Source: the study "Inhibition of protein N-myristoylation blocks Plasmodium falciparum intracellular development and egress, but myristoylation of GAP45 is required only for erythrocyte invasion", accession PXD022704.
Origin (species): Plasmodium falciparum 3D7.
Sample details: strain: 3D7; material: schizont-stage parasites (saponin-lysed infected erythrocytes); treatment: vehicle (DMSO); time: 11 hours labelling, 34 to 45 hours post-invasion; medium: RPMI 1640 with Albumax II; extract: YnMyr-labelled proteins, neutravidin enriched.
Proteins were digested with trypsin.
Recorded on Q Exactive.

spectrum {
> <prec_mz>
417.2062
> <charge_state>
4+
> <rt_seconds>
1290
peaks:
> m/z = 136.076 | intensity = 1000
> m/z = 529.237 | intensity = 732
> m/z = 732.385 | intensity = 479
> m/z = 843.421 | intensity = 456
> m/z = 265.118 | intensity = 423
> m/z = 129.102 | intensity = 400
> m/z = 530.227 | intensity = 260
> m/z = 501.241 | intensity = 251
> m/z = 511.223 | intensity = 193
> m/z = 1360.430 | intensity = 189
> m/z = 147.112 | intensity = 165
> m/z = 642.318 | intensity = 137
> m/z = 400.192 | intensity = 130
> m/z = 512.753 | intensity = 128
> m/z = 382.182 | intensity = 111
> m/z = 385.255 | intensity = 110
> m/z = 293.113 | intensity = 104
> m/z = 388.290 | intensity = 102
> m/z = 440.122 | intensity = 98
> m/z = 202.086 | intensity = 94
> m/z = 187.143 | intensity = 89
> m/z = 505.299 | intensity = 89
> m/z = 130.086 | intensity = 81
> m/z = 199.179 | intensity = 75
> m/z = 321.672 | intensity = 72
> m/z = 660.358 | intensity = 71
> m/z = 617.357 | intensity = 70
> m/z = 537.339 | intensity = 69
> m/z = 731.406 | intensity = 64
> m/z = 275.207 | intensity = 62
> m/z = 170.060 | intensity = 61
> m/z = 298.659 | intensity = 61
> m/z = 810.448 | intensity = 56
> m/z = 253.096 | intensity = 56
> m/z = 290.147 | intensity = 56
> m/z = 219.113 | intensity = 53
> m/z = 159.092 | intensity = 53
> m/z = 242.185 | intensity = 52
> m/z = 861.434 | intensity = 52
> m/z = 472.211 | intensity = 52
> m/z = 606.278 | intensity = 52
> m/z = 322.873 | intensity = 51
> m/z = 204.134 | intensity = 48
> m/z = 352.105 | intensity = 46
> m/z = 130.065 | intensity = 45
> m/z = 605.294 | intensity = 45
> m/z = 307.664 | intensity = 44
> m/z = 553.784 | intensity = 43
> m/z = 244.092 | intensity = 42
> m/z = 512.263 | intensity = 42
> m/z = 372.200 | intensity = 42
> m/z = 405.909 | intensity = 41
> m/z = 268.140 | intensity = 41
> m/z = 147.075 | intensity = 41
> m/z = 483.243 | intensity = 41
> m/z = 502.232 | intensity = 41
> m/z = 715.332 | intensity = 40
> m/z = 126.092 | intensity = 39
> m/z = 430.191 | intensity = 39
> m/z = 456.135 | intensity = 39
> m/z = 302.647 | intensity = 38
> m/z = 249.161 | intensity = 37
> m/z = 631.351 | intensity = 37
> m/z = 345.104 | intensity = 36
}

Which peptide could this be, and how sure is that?
ERNEIYEN[Deamidated]NDLKK
Reliability: probable

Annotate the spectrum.
147.112 (y1) | 275.207 (y2) | 388.290 (y3) | 617.357 (y5) | 732.385 (y6) | 861.434 (y7) | 512.753 (y8 2+) | 400.192 (b3) | 529.237 (b4) | 265.118 (b4 2+) | 642.318 (b5) | 129.102 (y1-H2O) | 130.086 (y1-NH3) | 843.421 (y7-H2O) | 268.140 (b2-H2O) | 382.182 (b3-H2O) | 511.223 (b4-H2O) | 372.200 (a3) | 501.241 (a4) | 242.185 (int(LK)) | 244.092 (int(NE)) | 293.113 (int(YE)) | 345.104 (int(N[Deamidated]ND)) | 136.076 (Imm-Y)

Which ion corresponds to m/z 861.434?
m/z: 861.434 | Ion: y7 | Description: the last 7 residues (ENNDLKK), charge 1+

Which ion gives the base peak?
m/z 136.076 is identified as Imm-Y, representing the immonium ion of tyrosine.